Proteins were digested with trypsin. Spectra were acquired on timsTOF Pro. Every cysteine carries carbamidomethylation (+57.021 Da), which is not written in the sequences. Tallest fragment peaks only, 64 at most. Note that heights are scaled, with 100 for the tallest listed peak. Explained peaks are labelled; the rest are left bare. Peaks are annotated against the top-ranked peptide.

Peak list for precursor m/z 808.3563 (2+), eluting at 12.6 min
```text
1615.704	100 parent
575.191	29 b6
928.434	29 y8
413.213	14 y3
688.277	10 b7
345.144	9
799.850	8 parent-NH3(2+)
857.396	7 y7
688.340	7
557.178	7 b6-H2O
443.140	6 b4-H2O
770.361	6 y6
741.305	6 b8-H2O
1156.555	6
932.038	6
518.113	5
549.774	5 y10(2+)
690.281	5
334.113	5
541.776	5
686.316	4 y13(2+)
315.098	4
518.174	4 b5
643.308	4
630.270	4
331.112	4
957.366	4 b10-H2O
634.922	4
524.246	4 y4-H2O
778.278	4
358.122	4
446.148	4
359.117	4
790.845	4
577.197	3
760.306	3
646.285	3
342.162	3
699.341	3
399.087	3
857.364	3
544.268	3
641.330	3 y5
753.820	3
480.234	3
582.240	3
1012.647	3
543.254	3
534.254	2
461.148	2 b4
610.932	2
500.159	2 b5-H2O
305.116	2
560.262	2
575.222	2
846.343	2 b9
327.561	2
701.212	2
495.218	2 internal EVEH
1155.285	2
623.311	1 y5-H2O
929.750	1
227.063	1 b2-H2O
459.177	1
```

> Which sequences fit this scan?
{"[Acetyl]-SDSEGGLASEVEHEK": 0.99}

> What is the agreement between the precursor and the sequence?
The mass error is -1.8 ppm, as the calculated m/z is 808.3577.